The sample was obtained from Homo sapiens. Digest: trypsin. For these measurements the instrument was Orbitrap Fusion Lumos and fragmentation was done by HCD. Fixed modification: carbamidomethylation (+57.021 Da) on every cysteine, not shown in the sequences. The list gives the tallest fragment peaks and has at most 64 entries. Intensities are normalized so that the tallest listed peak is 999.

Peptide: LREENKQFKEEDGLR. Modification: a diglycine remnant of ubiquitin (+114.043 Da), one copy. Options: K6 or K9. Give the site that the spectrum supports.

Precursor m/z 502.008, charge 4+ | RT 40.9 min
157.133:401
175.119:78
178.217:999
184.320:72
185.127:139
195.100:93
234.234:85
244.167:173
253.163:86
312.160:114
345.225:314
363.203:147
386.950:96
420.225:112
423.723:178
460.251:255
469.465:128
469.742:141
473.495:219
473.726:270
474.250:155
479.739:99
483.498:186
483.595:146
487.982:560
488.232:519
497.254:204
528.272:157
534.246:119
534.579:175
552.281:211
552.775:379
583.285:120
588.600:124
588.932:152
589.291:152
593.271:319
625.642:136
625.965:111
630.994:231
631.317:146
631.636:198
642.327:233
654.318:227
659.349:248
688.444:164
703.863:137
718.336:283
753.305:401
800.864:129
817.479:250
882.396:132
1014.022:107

Ion evidence (y7(2+) at 423.723 and y8(2+) at 497.254) fits K6, not K9. Answer: K6 (LREENK(gg)QFKEEDGLR).

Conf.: 95%
Identified fragments: 175.12 (y1) | 253.16 (b2-NH3) | 345.23 (y3) | 423.72 (y7(2+)) | 460.25 (y4) | 497.25 (y8(2+)) | 528.27 (b4) | 552.28 (y9-H2O(2+)) | 552.78 (y9-NH3(2+)) | 589.29 (y5) | 631.32 (y14(3+)) | 642.33 (b5) | 718.34 (y6)